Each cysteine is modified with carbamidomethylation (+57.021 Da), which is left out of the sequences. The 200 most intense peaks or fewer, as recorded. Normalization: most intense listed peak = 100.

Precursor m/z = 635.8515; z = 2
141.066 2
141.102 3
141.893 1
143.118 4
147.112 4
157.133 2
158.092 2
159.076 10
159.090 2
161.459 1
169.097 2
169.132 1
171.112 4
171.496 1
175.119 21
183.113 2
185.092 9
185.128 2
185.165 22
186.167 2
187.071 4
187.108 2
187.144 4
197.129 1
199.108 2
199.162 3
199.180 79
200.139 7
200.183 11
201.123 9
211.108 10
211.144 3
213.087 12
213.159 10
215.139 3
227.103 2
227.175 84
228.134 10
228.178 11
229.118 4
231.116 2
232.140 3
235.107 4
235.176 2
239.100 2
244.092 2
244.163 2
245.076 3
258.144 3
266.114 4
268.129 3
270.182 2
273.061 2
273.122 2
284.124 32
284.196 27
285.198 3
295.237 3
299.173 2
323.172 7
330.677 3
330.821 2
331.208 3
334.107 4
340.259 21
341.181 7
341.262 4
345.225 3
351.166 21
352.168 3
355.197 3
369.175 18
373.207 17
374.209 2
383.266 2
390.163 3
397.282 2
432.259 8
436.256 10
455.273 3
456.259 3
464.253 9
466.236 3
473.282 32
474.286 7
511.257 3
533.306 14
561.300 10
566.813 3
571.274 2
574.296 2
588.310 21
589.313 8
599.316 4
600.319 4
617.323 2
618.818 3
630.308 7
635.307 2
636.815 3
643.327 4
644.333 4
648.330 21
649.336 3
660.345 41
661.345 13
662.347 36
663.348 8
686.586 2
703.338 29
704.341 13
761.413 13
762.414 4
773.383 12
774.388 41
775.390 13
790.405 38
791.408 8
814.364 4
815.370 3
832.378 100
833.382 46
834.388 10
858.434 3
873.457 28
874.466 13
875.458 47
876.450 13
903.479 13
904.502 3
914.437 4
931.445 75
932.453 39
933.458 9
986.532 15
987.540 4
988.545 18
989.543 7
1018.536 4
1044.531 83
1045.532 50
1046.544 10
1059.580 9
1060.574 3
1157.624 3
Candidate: LLLVEDDQGLR
Assignment confidence: confident, 99%
Mods: none | Formula: C55H95N15O19 | Error: -3.5 ppm | Share of listed intensity explained: 51% | Bonds covered: 9 of 10 | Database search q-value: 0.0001 | From protein: Transcriptional regulator (B9G79_02625, A0A1Z3N4Y0) | Position in protein: 8-18 | Taxon: Bdellovibrio bacteriovorus | Neutral mass: 1269.688 Da | Stretches of unproven order: G9-L10
Annotated peaks:
int. GL-CO 143.118
y1-NH3 158.092
int. GL 171.112
y1 175.119
int. LV-CO 185.165
int. LV-CO 13C 186.167
a2 199.180
a2 13C 200.183
int. VE-CO 201.123
int. VE-H2O 211.108
int. LV 213.159
b2 227.175
b2 13C 228.178
int. VE 229.118
int. DQ 244.092
int. ED 245.076
int. QGL 299.173
b3 340.259
b3 13C 341.262
y3 345.225
y4-H2O 455.273
y4-NH3 456.259
y4 473.282
y4 13C 474.286
y5 588.310
y5 13C 589.313
y6 703.338
y6 13C 704.341
y7-H2O 814.364
y7-H2O 13C 815.370
y7 832.378
y7 13C 833.382
y7 13C2 834.388
y8 931.445
y8 13C 932.453
y8 13C2 933.458
y9 1044.531
y9 13C 1045.532
y9 13C2 1046.544
y10 1157.624
Probable second peptide in the scan: DPALNLSGTLDR/2 at m/z 636.33, with b2 213.087, b3 284.124, y5 561.300, y6 648.330, y7 761.413, y8 875.458, y9 988.545, y10 1059.580

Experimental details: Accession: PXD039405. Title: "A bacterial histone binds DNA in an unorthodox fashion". The study tests whether the histone-fold protein Bd0055 is an abundant chromatin component in the predatory bacterium Bdellovibrio bacteriovorus. Label-free proteomics was done on whole cell extracts of attack-phase cells and on sucrose-gradient fractions (soluble top fraction versus nucleoid fraction) to measure protein abundance and nucleoid enrichment. This deposit holds whole cell extract runs and top-fraction runs, each in duplicate. Experimental condition: organism: Bdellovibrio bacteriovorus; material: cells; extract: whole cell extract; method: Q Exactive, HCD, 120 min gradient. Digestion protease: trypsin. Precursors were fragmented using HCD.